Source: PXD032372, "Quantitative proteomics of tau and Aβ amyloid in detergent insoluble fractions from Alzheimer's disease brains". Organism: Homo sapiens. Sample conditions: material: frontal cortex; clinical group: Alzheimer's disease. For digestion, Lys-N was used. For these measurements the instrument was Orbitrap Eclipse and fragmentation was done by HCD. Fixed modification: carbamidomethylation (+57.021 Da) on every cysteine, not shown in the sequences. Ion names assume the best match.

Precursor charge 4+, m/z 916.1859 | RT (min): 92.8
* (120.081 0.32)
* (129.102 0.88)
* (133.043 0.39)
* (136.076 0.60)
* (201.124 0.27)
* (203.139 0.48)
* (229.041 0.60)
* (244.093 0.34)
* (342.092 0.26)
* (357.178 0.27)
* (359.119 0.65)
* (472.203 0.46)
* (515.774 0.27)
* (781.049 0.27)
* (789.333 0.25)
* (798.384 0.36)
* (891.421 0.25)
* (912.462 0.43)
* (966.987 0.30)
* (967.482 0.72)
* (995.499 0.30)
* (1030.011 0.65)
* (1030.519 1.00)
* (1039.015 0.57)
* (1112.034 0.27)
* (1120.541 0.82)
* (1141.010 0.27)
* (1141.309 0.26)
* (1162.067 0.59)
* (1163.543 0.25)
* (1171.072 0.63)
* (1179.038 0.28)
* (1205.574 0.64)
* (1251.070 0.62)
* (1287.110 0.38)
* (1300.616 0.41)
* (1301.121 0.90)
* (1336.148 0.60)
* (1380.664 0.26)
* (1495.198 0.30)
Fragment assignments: y2 +LA (203.14), b2++ +KK (129.10), b9++ (515.77), b17++ (966.99), b18++ +G (995.50), b19++ +S (1039.02), b20++ +Y (1120.54), b21++ +T (1171.07), b21+++ (781.05), b22++ +C (1251.07), b23++ +V (1300.62), b24++ +A (1336.15), b19-H2O++ (1030.01), b20-NH3++ (1112.03), b21-H2O++ (1162.07), int. SL (201.12), int. DQ (244.09), int. LDQ (357.18), int. DQD (359.12), int. LDQD (472.20), imm F (120.08), imm C(cam) (133.04), imm Y (136.08), b19-H2O++ isotope (1030.52), b23++ isotope (1301.12)
Rank 1: KKEDDSLTIFGVAERDQGSYTCVASTELDQDLA [90%]
PTMs: only the fixed ones
Calculated monoisotopic mass: 3660.7101 Da
Mass error: +1.2 ppm
Intensity explained: 70%
Species: Homo sapiens
Stretches of unproven order: E3-I9, F10-Q17, S25-D31, L32-A33